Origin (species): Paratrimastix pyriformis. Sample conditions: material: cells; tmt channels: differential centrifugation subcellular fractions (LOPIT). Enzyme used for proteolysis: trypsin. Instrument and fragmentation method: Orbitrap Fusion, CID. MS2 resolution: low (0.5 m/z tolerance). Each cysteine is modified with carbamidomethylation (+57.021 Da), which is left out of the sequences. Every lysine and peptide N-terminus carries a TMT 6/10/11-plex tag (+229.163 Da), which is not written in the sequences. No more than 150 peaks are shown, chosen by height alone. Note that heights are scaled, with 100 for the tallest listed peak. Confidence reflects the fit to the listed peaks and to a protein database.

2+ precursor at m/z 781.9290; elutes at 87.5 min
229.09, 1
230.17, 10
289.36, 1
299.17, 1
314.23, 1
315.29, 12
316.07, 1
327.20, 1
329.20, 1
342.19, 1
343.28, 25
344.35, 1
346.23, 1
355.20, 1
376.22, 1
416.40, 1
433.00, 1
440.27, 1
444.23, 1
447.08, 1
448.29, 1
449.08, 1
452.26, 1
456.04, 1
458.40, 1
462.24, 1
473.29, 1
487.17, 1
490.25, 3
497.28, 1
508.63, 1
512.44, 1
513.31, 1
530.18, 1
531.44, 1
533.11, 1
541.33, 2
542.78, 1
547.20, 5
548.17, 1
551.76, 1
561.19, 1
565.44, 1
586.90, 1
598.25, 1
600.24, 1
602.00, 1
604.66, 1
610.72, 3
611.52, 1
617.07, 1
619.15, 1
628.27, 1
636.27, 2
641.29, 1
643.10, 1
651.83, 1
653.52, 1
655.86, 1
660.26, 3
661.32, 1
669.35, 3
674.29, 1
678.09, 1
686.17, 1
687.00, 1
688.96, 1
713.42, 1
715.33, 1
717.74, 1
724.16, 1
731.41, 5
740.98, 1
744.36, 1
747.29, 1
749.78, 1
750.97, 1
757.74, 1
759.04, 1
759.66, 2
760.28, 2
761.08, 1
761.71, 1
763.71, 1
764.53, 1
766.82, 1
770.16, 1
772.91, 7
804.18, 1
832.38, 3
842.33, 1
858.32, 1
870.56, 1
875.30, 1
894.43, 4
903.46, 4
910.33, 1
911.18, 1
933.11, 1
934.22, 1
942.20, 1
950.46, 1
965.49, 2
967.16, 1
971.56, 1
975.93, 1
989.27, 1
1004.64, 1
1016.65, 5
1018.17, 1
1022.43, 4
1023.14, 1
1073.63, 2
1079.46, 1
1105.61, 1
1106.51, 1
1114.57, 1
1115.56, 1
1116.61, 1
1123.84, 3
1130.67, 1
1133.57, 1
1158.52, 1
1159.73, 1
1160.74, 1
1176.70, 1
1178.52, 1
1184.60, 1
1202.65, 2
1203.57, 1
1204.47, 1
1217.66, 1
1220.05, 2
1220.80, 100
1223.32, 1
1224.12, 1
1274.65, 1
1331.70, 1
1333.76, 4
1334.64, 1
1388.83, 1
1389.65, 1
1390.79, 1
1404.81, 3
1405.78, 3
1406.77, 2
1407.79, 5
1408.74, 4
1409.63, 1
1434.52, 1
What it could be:
#1 LPTGAYALGGSGGGR | 99%
Mods: only the fixed ones | Precursor error: +1.2 ppm | Matched intensity: 65% | Backbone bonds with an ion: 7 of 14 | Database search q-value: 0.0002 | Source protein: BRCT domain-containing protein (PAPYR_8442, A0ABQ8UEP4) | Species: Paratrimastix pyriformis | Residues the ladder does not order: P2-T3, G4-A5, G10-R15
Fragment assignments:
ion	m/z
y14	1220.80
b1	343.28
a1	315.29
prec-H2O²⁺	772.91
y7	547.20
y9	731.41
b8	1016.65
b7	903.46
y10	894.43
y12	1022.43
b6	832.38
y6	490.25
y8	660.26
y14²⁺	610.72
b5	669.35
b9	1073.63
y14-H2O	1202.65
y14-H2O M+1	1203.57
y7 M+1	548.17
y8 M+1	661.32